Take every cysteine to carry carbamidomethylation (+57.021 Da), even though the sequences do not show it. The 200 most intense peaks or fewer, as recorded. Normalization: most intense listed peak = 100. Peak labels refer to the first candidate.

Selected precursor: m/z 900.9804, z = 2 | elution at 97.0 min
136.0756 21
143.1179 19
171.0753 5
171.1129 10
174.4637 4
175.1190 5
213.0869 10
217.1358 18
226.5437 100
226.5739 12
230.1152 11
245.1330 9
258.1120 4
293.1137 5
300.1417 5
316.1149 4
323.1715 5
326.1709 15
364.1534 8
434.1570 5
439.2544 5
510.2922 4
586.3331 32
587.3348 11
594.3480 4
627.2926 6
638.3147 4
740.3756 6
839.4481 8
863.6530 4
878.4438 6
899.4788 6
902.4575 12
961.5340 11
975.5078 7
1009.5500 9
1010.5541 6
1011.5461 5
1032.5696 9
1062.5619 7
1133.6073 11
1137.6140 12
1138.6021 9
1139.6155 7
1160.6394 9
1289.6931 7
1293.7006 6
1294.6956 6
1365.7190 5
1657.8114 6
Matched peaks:
y5	586.3331
y9	1062.5619
y10	1133.6073
b2	230.1152
b2-NH3	213.0869
imm. Y	136.0756
y5 isotope	587.3348
First choice: TQPDLIAYVVDPGWVK [0.90]
Elemental formula: C85H129N19O24 | Theoretical neutral mass: 1799.9458 Da | Precursor error: +0.3 ppm | Matched intensity: 20% | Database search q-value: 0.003 | Protein: NAD-binding protein (FOMPIDRAFT_92899, S8F2Y1) | Protein positions: 187-202 | Observed mass: 1799.946 Da

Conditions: Species of origin: Fomitopsis pinicola. Protease for the digest: trypsin. The experiment used Orbitrap Exploris 480 as its mass spectrometer.